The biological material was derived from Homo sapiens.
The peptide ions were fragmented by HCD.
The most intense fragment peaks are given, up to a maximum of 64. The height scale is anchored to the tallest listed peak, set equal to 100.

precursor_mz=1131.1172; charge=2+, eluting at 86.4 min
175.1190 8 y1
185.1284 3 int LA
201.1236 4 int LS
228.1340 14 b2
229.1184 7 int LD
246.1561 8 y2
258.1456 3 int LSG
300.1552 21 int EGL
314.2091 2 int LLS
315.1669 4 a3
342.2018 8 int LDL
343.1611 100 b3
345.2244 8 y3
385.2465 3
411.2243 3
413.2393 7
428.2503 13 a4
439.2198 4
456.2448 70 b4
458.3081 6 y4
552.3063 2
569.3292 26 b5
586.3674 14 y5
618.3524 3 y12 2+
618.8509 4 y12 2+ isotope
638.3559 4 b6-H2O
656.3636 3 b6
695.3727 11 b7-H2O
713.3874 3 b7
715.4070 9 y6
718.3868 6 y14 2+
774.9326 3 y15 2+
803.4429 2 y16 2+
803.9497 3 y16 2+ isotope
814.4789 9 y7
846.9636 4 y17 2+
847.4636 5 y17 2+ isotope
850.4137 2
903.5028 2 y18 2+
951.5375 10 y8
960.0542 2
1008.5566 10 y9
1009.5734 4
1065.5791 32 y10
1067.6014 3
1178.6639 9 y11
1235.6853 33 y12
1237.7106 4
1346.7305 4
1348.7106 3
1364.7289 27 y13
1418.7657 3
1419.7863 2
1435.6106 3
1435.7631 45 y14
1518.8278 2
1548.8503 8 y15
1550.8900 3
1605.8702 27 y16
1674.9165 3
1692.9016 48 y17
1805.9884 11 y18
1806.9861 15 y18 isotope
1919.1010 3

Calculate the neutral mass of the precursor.
Neutral mass = 2 × (m/z − 1.00728) = 2260.220 Da.

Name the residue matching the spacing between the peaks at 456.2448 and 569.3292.
Observed 113.0844, residue mass 113.0841, matched to leucine or isoleucine (L/I).

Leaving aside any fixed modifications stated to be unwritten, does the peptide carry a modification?
Modified: yes (carbamylation on the N-terminus).

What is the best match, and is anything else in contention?
(carb)-ALDLLSGLAEGLGGHVEQLVAR
Estimated confidence: 99%